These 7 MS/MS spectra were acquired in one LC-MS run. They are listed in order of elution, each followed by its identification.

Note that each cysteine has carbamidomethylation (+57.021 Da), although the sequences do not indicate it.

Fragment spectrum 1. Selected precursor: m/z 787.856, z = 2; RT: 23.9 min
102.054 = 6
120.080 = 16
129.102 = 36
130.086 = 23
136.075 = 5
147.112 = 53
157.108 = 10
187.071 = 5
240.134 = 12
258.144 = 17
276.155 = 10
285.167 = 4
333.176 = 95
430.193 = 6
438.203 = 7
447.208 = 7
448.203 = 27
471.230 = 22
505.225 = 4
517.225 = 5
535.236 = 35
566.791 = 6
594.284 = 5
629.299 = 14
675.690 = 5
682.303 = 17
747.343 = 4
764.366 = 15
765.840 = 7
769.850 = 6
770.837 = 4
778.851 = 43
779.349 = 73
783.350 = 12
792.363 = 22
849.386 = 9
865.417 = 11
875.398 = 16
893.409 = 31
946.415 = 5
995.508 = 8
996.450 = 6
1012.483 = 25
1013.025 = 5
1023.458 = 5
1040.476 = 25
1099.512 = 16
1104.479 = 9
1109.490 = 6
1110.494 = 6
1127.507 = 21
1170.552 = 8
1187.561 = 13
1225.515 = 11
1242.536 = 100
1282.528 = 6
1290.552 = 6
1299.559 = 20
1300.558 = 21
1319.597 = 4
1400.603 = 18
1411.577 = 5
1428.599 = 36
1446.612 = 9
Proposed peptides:
* RQGEGTYTFSDGEK [0.99]
Annotation:
147.112 → y1
276.155 → y2
333.176 → y3
448.203 → y4
535.236 → y5
682.303 → y6
783.350 → y7
946.415 → y8
1104.479 → y10
1290.552 → y12
285.167 → b2
471.230 → b4
629.299 → b6
792.363 → b7
893.409 → b8
447.208 → b8++
1040.476 → b9
1127.507 → b10
1242.536 → b11
1299.559 → b12
1428.599 → b13
129.102 → y1-H2O
130.086 → y1-NH3
258.144 → y2-H2O
430.193 → y4-H2O
517.225 → y5-H2O
1400.603 → y13-H2O
875.398 → b8-H2O
438.203 → b8-H2O++
1023.458 → b9-NH3
1109.490 → b10-H2O
1225.515 → b11-NH3
1282.528 → b12-NH3
1411.577 → b13-NH3
764.366 → a7
865.417 → a8
1012.483 → a9
1099.512 → a10
778.851 → parent-H2O++
779.349 → parent-NH3++
187.071 → GE internal
102.054 → immonium E
120.080 → immonium F
136.075 → immonium Y
1110.494 → b10-H2O 13C
1300.558 → b12 13C

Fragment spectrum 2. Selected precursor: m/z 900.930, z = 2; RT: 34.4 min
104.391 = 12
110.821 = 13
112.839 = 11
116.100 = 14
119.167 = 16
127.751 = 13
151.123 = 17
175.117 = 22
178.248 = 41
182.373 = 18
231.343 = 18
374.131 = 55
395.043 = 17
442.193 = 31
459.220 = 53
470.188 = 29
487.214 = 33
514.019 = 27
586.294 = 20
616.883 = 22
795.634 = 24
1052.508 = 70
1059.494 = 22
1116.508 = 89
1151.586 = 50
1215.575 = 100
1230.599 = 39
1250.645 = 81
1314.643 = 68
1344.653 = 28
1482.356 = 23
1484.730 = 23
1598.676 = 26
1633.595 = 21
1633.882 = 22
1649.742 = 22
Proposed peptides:
* SDNGIVVGTIDM[Oxidation]GVHDR [0.90]
Annotation:
175.117 → y1
1059.494 → y9
1116.508 → y10
1215.575 → y11
1314.643 → y12
1484.730 → y14
374.131 → b4
487.214 → b5
1052.508 → y10-CH4SO
1250.645 → y12-CH4SO
470.188 → b5-NH3
459.220 → a5

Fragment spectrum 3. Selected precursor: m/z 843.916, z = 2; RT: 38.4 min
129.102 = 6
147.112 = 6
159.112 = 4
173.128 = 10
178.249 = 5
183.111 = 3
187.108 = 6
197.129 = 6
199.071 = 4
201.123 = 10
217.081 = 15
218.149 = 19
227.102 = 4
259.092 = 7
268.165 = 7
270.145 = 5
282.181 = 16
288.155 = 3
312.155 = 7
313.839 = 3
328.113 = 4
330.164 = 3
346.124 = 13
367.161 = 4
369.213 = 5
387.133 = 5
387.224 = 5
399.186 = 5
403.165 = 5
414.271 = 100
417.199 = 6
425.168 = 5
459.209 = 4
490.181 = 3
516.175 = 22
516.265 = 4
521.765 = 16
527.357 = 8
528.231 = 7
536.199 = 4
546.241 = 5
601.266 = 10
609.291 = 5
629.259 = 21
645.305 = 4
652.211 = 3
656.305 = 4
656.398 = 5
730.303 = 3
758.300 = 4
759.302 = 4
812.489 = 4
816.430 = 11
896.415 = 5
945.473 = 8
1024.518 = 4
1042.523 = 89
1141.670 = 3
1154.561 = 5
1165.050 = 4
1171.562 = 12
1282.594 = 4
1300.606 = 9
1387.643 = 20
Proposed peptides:
* VSLSEEPECEIPVAK [0.99]
Annotation:
147.112 → y1
218.149 → y2
414.271 → y4
527.357 → y5
656.398 → y6
816.430 → y7
945.473 → y8
1042.523 → y9
521.765 → y9++
1171.562 → y10
1300.606 → y11
1387.643 → y12
187.108 → b2
387.224 → b4
516.265 → b5
645.305 → b6
129.102 → y1-H2O
201.123 → y2-NH3
1024.518 → y9-H2O
1282.594 → y11-H2O
282.181 → b3-H2O
369.213 → b4-H2O
159.112 → a2
197.129 → PV internal
199.071 → SE-H2O internal
217.081 → SE internal
227.102 → EP internal
259.092 → EE internal
268.165 → PVA internal
270.145 → SLS-H2O internal
288.155 → SLS internal
312.155 → LSE-H2O internal
328.113 → SEE-H2O internal
330.164 → LSE internal
346.124 → SEE internal
387.133 → PEC internal
403.165 → CEI internal
417.199 → SLSE internal
459.209 → LSEE internal
516.175 → EPEC internal
629.259 → PECEI internal

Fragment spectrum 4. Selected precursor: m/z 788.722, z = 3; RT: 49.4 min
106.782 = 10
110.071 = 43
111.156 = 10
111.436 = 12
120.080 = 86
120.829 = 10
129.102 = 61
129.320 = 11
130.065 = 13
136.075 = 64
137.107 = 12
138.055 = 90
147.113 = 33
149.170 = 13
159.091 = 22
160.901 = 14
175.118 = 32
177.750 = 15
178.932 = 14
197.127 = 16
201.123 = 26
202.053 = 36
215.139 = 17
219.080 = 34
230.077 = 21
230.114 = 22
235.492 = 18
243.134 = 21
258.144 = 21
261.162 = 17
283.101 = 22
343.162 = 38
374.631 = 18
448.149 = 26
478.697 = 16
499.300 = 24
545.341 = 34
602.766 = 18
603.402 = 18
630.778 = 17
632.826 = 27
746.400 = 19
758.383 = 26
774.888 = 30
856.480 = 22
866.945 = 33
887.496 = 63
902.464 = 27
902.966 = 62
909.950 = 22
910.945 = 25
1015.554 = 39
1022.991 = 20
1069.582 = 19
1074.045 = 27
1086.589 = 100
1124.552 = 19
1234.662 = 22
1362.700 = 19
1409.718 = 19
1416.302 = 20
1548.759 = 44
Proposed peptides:
* AM[Oxidation]NDIAAIGEEFAQNDIELKR [0.99]
Annotation:
175.118 → y1
545.341 → y4
887.496 → y7
1015.554 → y8
1086.589 → y9
1362.700 → y11
1548.759 → y13
774.888 → y13++
866.945 → y15++
902.464 → y16++
219.080 → b2
448.149 → b4
343.162 → NDI internal
120.080 → immonium F

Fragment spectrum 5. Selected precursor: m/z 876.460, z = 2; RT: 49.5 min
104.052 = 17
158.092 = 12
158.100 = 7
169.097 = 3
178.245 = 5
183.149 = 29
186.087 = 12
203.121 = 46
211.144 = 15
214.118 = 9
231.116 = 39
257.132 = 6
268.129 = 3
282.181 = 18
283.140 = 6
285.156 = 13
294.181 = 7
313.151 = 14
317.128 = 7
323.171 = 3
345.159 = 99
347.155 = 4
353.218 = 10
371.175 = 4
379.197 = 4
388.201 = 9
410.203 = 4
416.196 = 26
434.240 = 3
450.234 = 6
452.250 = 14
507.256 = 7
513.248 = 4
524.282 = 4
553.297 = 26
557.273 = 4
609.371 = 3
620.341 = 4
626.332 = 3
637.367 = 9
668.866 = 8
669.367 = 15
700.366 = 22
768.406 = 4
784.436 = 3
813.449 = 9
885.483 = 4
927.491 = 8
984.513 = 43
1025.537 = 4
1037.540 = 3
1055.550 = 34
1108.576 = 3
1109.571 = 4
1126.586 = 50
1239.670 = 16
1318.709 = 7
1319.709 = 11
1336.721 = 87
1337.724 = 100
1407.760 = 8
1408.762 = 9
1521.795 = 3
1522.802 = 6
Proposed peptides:
* MVNAPIAAGNLFTGTFK [0.99]
Annotation:
294.181 → y2
452.250 → y4
553.297 → y5
700.366 → y6
813.449 → y7
927.491 → y8
984.513 → y9
1055.550 → y10
1126.586 → y11
1239.670 → y12
620.341 → y12++
1336.721 → y13
668.866 → y13++
1407.760 → y14
1521.795 → y15
231.116 → b2
345.159 → b3
416.196 → b4
513.248 → b5
626.332 → b6
768.406 → b8
434.240 → y4-H2O
1037.540 → y10-H2O
1108.576 → y11-H2O
1318.709 → y13-H2O
1319.709 → y13-NH3
203.121 → a2
388.201 → a4
158.092 → NA-CO internal
169.097 → AP internal
183.149 → PI-CO internal
186.087 → NA internal
211.144 → PI internal
214.118 → VN internal
282.181 → API internal
283.140 → NAP internal
285.156 → VNA internal
353.218 → APIA internal
524.282 → PIAAGN internal
104.052 → immonium M
1109.571 → y11-H2O 13C
1337.724 → y13 13C
1408.762 → y14 13C
1522.802 → y15 13C

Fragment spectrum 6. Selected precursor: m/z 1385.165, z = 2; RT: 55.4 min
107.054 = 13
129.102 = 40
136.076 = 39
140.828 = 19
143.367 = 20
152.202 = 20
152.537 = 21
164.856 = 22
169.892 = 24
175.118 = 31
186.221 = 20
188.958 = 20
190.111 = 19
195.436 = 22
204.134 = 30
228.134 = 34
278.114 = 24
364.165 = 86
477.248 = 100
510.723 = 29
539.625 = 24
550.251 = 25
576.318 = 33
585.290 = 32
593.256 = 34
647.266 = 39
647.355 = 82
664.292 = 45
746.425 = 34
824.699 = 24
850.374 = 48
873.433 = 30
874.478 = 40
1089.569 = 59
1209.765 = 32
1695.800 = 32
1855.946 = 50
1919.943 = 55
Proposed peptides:
* SDLNYAWPSSEIAVM[Oxidation]GASGAVAVLCGK [0.90]
Annotation:
204.134 → y2
364.165 → y3
477.248 → y4
576.318 → y5
647.355 → y6
746.425 → y7
874.478 → y9
1089.569 → y12
1919.943 → y20
593.256 → b5
664.292 → b6
850.374 → b7
129.102 → y1-H2O
1855.946 → y20-CH4SO
647.266 → b6-NH3
228.134 → LN internal
278.114 → NY internal
585.290 → PSSEIA internal
136.076 → immonium Y

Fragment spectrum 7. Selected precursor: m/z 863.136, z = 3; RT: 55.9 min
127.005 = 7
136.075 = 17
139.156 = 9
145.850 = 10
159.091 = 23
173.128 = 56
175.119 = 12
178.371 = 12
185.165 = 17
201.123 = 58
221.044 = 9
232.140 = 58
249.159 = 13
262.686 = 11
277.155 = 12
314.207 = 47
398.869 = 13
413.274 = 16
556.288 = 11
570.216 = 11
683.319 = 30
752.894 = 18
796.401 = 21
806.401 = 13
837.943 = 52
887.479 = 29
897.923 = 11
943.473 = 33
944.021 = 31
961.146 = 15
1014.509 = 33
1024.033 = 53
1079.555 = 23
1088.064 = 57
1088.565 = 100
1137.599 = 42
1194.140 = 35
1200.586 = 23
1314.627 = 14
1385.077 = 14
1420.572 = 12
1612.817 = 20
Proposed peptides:
* TVLVQCLVGLLEPTRGEVLYDGR [0.90]
Annotation:
175.119 → y1
232.140 → y2
752.894 → y13++
837.943 → y15++
887.479 → y16++
944.021 → y17++
1024.033 → y18++
1088.064 → y19++
1137.599 → y20++
1194.140 → y21++
201.123 → b2
314.207 → b3
413.274 → b4
1079.555 → y19-NH3++
173.128 → a2
249.159 → LY-CO internal
277.155 → LY internal
136.075 → immonium Y
1088.565 → y19++ 13C

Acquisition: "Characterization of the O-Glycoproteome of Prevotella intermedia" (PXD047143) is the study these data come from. Organism of origin: Prevotella intermedia ATCC 25611 = DSM 20706. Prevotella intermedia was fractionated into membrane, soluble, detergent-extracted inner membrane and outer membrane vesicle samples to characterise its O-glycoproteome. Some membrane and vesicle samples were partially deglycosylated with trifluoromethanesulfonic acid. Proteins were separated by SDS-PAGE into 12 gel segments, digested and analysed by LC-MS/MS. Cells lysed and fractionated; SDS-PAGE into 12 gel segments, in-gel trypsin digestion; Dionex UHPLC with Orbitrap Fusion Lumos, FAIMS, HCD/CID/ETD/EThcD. Conditions of this sample: strain: ATCC 25611. The enzyme used for digestion was trypsin. The mass spectrometer was Orbitrap Fusion Lumos.